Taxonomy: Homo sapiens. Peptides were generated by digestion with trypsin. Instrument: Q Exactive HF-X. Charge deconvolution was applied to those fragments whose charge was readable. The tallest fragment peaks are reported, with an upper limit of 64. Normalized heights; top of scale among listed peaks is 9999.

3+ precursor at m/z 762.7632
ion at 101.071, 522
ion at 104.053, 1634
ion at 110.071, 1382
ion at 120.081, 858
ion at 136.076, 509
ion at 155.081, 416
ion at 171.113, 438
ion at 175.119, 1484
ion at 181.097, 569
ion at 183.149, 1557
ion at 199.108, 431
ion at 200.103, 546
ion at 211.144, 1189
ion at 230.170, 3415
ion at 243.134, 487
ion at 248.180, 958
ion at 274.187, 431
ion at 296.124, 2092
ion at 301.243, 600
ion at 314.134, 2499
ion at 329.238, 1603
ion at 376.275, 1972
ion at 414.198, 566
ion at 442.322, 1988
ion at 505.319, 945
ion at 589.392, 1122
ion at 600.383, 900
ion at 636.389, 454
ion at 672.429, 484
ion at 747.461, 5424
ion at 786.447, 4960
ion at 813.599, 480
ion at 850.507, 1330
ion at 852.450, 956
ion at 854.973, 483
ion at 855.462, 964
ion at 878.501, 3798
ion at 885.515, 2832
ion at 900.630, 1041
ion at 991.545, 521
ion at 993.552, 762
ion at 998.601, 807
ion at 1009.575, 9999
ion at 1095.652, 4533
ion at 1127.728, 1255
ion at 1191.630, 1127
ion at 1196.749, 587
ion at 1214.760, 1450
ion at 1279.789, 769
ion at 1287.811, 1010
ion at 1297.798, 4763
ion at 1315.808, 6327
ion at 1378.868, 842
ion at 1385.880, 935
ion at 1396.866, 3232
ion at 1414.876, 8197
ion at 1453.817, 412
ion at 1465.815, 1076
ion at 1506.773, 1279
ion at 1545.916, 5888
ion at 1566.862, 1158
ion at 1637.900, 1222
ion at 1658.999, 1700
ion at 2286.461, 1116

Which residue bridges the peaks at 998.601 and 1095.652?
The residue mass of proline (P) is 97.053, which matches the gap of 97.051.

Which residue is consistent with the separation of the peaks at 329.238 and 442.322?
Measured gap 113.084 versus residue mass 113.084: a match to leucine or isoleucine (L/I).

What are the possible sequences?
(tmt)-VIFTGMPTDPLVGEQVVVR
Confidence in the match: 0.99
Runners-up: n/a

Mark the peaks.
175.12 y1; 274.19 y2; 600.38 y5; 786.45 y7; 885.52 y8; 998.60 y9; 1095.65 y10; 329.24 b1; 442.32 b2; 589.39 b3; 747.46 b5; 878.50 b6; 1191.63 b9; 672.43 b4-18; 301.24 a1; 850.51 a6; 296.12 int PTD-18; 314.13 int PTD; 414.20 int VGEQ; 101.07 Imm-Q; 104.05 Imm-M; 120.08 Imm-F; 230.17 cleaved tag

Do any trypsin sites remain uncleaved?
No missed sites.

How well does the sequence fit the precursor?
Computed m/z 762.7625, giving +0.9 ppm error.

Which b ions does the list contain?
b1, b2, b3, b5, b6 and b9.

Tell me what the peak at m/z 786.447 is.
What appears at m/z 786.447 is y7, namely the last 7 residues (GEQVVVR), charge 1+.